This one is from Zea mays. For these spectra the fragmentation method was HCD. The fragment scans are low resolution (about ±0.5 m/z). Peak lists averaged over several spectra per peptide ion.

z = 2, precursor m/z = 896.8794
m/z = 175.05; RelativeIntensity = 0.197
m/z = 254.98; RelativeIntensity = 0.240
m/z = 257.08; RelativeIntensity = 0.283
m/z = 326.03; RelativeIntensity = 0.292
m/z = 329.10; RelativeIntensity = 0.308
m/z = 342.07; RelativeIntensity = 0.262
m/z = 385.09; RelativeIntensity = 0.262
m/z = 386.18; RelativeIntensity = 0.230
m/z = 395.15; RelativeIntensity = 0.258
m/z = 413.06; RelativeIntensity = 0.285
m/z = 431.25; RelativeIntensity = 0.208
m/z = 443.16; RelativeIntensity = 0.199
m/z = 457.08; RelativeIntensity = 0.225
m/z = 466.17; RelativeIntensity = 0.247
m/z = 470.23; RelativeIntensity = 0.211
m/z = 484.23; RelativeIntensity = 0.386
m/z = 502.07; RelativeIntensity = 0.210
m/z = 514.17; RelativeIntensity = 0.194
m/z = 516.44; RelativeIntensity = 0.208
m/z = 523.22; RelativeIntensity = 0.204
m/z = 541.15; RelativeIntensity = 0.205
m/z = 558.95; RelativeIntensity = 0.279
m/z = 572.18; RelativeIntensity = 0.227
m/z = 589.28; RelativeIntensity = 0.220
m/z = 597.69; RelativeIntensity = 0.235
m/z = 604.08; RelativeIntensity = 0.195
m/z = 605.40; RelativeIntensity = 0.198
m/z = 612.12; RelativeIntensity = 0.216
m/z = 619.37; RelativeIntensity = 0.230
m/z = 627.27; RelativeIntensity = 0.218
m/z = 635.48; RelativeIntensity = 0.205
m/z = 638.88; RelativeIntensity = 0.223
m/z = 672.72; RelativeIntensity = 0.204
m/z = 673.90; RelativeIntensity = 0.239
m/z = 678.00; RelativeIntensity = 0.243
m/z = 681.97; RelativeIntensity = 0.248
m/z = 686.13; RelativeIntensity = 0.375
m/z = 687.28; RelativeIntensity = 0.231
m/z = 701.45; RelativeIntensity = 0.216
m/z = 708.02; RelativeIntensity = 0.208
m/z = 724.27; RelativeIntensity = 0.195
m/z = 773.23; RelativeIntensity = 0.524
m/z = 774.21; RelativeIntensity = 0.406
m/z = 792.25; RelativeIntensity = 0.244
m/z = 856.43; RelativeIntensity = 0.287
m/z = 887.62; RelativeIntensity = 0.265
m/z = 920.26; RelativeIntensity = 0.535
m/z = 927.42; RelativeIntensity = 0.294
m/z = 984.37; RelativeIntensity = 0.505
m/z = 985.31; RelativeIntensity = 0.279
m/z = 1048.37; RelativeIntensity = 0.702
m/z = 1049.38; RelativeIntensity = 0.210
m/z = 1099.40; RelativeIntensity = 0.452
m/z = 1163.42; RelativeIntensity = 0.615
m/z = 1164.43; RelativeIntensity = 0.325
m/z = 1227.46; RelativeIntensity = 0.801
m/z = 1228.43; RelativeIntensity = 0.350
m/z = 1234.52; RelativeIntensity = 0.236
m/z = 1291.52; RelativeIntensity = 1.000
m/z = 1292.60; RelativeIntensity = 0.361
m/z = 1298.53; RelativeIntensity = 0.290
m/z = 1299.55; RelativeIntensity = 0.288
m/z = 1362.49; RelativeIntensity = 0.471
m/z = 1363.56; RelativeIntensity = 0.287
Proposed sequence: SSAGGAAGADGAM[Oxidation]SDGGGAGPR (confidence 0.99)
Modified residues: oxidation on M13
Monoisotopic mass: 1791.7442 Da
Bond coverage: 11 of 21
Peaks accounted for: 329.10 is y3 | 457.08 is y5 | 514.17 is y6 | 686.13 is y8 | 773.23 is y9 | 920.26 is y10 | 1048.37 is y12 | 1163.42 is y13 | 1234.52 is y14 | 1291.52 is y15 | 1362.49 is y16 | 681.97 is y16++ | 431.25 is b6 | 502.07 is b7 | 254.98 is y2-NH3 | 342.07 is b5-H2O | 413.06 is b6-H2O | 484.23 is b7-H2O | 541.15 is b8-H2O | 612.12 is b9-H2O | 175.05 is y1 or b2 | 1049.38 is y12 isotope | 1164.43 is y13 isotope | 1292.60 is y15 isotope | 1363.56 is y16 isotope